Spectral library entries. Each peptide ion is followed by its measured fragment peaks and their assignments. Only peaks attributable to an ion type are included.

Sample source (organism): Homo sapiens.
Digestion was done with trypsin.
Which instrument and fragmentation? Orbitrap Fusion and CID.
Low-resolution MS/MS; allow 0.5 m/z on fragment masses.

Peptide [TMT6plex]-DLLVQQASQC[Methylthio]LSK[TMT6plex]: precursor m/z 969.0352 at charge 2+
345.2	414 <b1>
376.2	157 <y1>
430.1	123 <a2>
458.2	530 <b2>
463.3	189 <y2>
543.5	178 <a3>
570.2	61 <y8++>
571.3	845 <b3>
572.4	70 <b3 iso1>
576.4	72 <y3>
670.4	737 <b4>
671.5	70 <b4 iso1>
683.8	67 <y10++>
725.5	314 <y4>
770.5	69 <a5>
798.5	415 <b5>
799.5	59 <b5 iso1>
853.5	137 <y5>
926.7	572 <b6>
940.5	750 <y6>
960.5	925 <precursor-H2O++>
997.6	266 <b7>
1011.6	542 <y7>
1012.7	93 <y7 iso1>
1084.6	102 <b8>
1139.5	408 <y8>
1140.3	113 <y8 iso1>
1212.8	142 <b9>
1249.7	102 <y9-H2O>
1250.6	361 <y9-NH3>
1267.7	999 <y9>
1268.6	92 <y9 iso1>
1361.7	120 <b10>
1366.9	729 <y10>
1474.8	167 <b11>
1479.8	270 <y11>
1561.9	100 <b12>
1593.0	258 <y12>
Conf.: very high